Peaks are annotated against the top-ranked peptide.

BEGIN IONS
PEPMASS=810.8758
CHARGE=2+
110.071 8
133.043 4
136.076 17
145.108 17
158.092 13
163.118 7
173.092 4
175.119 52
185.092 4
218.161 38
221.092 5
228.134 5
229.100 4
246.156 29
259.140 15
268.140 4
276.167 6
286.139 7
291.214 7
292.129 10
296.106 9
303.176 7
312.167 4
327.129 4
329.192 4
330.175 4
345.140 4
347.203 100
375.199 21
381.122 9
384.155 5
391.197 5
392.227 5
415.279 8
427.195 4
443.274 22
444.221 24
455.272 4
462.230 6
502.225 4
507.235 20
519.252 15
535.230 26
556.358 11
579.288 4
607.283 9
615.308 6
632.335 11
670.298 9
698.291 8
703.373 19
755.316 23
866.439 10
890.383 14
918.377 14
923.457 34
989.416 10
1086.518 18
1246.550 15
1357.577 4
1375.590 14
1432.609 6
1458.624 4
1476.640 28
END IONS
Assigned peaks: 175.12 (y1+ +R); 276.17 (y2+ +T); 347.20 (y3+ +A); 462.23 (y4+ +D); 519.25 (y5+ +G); 632.34 (y6+ +L); 703.37 (y7+ +A); 866.44 (y8+ +Y); 923.46 (y9+ +G); 1086.52 (y10+ +Y); 1246.55 (y11+ +C[Carbamidomethyl]); 1375.59 (y12+ +E); 246.16 (b1+ +[iTRAQ4plex]-T); 375.20 (b2+ +E); 535.23 (b3+ +C[Carbamidomethyl]); 698.29 (b4+ +Y); 755.32 (b5+ +G); 918.38 (b6+ +Y); 989.42 (b7+ +A); 158.09 (y1-NH3+); 259.14 (y2-NH3+); 329.19 (y3-H2O+); 330.18 (y3-NH3+); 444.22 (y4-H2O+); 502.23 (y5-NH3+); 615.31 (y6-NH3+); 1357.58 (y12-H2O+); 218.16 (a1+); 507.24 (a3+); 670.30 (a4+); 890.38 (a6+); 173.09 (int(AT)); 221.09 (int(YG)); 286.14 (int(LGD)); 292.13 (int(GYA)); 345.14 (int(GDAT)); 381.12 (int(C[Carbamidomethyl]YG)); 384.16 (int(YGY)); 133.04 (imm C(cam)); 136.08 (imm Y); 145.11 (cleaved tag)
Likeliest peptide: [iTRAQ4plex]-TEC[Carbamidomethyl]YGYALGDATR (high)
PTMs: an iTRAQ 4-plex tag on the N-terminus and carbamidomethylation on C3; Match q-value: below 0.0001; Order not fixed by the main ion series: none

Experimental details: Sample source (organism): Mus musculus. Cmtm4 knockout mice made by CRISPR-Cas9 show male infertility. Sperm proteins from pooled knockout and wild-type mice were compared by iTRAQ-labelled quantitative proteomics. Recorded for this sample: material: sperm; itraq mix: Cmtm4 knockout and wild type. The peptides result from digestion with trypsin. MS instrument: Q Exactive.